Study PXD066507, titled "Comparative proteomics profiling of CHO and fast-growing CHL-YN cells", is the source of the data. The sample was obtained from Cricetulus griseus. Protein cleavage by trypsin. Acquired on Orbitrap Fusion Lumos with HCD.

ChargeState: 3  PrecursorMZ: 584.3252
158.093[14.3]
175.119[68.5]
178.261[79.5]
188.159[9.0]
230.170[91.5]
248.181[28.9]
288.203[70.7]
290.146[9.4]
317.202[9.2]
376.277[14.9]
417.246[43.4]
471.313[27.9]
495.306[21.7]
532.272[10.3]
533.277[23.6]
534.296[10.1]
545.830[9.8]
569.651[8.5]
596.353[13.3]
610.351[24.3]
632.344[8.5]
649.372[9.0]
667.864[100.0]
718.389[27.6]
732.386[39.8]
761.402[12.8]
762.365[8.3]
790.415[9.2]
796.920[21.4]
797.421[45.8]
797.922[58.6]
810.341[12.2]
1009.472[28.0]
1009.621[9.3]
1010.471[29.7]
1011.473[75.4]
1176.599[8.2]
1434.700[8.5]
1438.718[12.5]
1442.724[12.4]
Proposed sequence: [TMT6plex]-SSEVK[TMT6plex]TEDELR
Match confidence: 0.99
Chemical formula: C68[13C]8H129N17[15N]2O27
Calculated monoisotopic mass: 1749.9514 Da
Mass error: +1.3 ppm
Cleavages seen: 9 of 10
Protein match: AU RNA binding protein/enoyl-coenzyme A hydratase (Auh, A0A8C2MBK0)
Residues: 45-55
Taxon: Cricetulus griseus
Observed mass: 1749.954 Da
Termini: one end was not made by the enzyme
Residues the ladder does not order: S2-E3
Annotated peaks: 175.12: y1; 288.20: y2; 417.25: y3; 532.27: y4; 762.37: y6; 317.20: b1; 533.28: b3; 632.34: b4; 495.31: b5²⁺; 545.83: b6²⁺; 610.35: b7²⁺; 667.86: b8²⁺; 732.39: b9²⁺; 158.09: y1-NH3; 230.17: tag ion